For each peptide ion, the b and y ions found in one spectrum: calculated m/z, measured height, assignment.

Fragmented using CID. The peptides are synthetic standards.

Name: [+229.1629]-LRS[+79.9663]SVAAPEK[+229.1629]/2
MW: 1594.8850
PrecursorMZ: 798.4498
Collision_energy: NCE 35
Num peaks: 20
343.254 5 b1
376.276 34 y1
499.355 5 b2
505.318 3 y2
546.294 2 b8++
549.276 2 y8++
602.371 78 y3
610.816 1 b9++
666.354 3 b3
673.408 28 y4
744.445 20 y5
753.386 9 b4
843.514 9 y6
852.454 8 b5
923.491 16 b6
930.546 10 y7
994.528 100 b7
1091.581 3 b8
1097.544 3 y8
1220.624 11 b9

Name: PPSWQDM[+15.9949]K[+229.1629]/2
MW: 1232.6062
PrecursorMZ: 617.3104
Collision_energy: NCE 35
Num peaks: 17
195.113 2 b2
282.145 9 b3
376.276 25 y1
383.702 4 y4++
468.224 15 b4
476.742 6 y5++
520.258 10 y6++
523.311 71 y2
568.784 100 y7++
596.283 34 b5
638.338 25 y3
711.310 91 b6
766.397 21 y4
858.345 2 b7
952.476 10 y5
1039.508 10 y6
1136.561 3 y7

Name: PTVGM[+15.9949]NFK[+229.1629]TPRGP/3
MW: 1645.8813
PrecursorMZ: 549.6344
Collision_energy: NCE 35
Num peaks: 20
199.108 5 b2
298.176 2 b3
329.193 1 y3
355.198 2 b4
426.246 14 y4
442.779 10 y6++
502.233 4 b5
516.314 20 y7++
527.294 14 y5
560.805 3 b8++
573.335 16 y8++
611.329 10 b9++
616.276 2 b6
646.853 10 y9++
659.855 2 b10++
675.364 76 y10++
724.898 100 y11++
737.906 3 b11++
766.416 11 b12++
775.422 42 y12++

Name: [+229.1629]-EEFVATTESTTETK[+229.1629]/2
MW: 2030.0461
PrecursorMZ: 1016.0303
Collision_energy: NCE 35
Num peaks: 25
359.213 17 b1
376.276 14 y1
477.323 37 y2
488.255 53 b2
606.366 15 y3
635.324 82 b3
707.414 19 y4
734.392 86 b4
805.429 69 b5
808.461 18 y5
895.493 61 y6
906.477 30 b6
1024.536 16 y7
1125.584 51 y8
1136.567 29 b8
1223.599 13 b9
1226.631 69 y9
1297.668 100 y10
1324.647 5 b10
1396.737 33 y11
1425.695 4 b11
1543.805 27 y12
1554.737 17 b12
1655.785 7 b13
1672.848 14 y13

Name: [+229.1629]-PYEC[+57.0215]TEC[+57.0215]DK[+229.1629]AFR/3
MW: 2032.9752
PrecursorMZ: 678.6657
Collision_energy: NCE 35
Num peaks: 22
322.187 2 y2
375.745 100 y4++
393.224 5 y3
433.258 7 y5++
490.286 9 b2
513.274 47 y6++
577.795 5 y7++
619.329 26 b3
628.319 14 y8++
708.334 12 y9++
750.482 12 y4
772.855 5 y10++
779.360 7 b4
821.386 28 b9++
854.387 12 y11++
856.905 39 b10++
865.509 4 y5
880.407 9 b5
930.439 86 b11++
1009.450 19 b6
1025.540 4 y6
1284.507 33 b8

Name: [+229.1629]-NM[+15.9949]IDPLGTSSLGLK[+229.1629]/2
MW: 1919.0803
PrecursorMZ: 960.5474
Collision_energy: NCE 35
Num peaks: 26
344.213 4 b1
376.276 9 y1
489.360 4 y2
491.249 5 b2
546.381 10 y3
601.371 1 y10++
604.333 4 b3
659.465 3 y4
719.360 55 b4
746.497 4 y5
816.412 1 b5
833.529 6 y6
929.496 70 b6
934.577 5 y7
986.518 1 b7
991.599 10 y8
1087.566 2 b8
1104.683 1 y9
1174.598 1 b9
1201.735 100 y10
1261.630 1 b10
1316.762 8 y11
1374.714 2 b11
1429.846 3 y12
1431.735 2 b12
1544.819 3 b13